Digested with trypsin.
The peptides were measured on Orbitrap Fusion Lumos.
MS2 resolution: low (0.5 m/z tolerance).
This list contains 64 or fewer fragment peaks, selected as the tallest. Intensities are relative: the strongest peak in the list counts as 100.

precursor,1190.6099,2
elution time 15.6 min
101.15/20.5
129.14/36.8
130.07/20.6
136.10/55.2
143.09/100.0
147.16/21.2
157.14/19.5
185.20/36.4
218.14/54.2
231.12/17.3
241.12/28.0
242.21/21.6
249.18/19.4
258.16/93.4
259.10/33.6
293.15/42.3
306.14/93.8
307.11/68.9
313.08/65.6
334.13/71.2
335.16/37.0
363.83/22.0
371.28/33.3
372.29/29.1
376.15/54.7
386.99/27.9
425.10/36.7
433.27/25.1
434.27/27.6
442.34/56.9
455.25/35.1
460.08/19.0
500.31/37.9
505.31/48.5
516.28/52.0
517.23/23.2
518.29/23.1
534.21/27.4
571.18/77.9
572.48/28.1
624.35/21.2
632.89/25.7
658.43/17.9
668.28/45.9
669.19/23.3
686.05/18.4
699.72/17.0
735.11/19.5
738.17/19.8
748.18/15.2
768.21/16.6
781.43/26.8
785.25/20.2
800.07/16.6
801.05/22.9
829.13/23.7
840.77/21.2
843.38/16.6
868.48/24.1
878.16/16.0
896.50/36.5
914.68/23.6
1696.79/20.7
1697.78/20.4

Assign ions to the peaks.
{"y1": 147.16, "y2": 218.14, "y4": 376.15, "y5": 505.31, "y6": 668.28, "y7": 781.43, "y8": 868.48, "y15": 1696.79, "b2": 185.20, "b3": 313.08, "b4": 442.34, "b5": 571.18, "b7": 785.25, "y1-H2O": 129.14, "b4-NH3": 425.10, "b7-NH3": 768.21, "b8-H2O": 896.50, "a2": 157.14, "imm(Y)": 136.10, "y6 iso1": 669.19, "y15 iso1": 1697.78}

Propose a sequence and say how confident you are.
  ALQEELTELKDEISLYESAAK 99%

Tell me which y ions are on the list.
y1, y2, y4, y5, y6, y7, y8 and y15.